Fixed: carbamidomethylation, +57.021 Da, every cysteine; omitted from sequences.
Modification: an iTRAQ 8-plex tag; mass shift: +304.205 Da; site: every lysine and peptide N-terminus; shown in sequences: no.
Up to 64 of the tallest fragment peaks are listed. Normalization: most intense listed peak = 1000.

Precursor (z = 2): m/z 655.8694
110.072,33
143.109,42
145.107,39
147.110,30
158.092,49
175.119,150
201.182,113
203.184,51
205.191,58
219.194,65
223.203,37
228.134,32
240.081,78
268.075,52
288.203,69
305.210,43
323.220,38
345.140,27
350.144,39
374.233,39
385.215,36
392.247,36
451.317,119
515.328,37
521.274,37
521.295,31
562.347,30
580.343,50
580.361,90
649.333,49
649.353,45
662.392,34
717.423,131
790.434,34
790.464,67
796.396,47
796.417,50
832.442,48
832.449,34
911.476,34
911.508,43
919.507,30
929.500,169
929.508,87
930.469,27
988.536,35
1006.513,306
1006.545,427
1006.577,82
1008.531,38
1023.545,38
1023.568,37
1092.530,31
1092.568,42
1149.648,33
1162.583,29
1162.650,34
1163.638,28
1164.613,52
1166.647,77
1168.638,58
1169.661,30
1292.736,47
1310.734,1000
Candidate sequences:
1. SEQFINLR - very strong
Mods: only the fixed ones
Theoretical neutral mass: 1309.7297 Da
Precursor error: -4.2 ppm
Explained intensity: 40%
Bond coverage: 6 of 7
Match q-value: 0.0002
Residues the ladder does not order: I5-N6
Fragment assignments: {"y1": 175.119, "y2": 288.203, "y4": 515.328, "y5": 662.392, "y6": 790.464, "y7": 919.507, "b1": 392.247, "b2": 521.295, "b3": 649.353, "b4": 796.417, "b6": 1023.545, "y1-NH3": 158.092, "y3-NH3": 385.215, "b6-NH3": 1006.513, "parent": 1310.734}

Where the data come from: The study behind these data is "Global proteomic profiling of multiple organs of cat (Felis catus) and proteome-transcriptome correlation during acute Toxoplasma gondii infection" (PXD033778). Organism(s): Felis catus. The proteins were cleaved with trypsin. The mass spectrometer used for acquisition was TripleTOF 5600.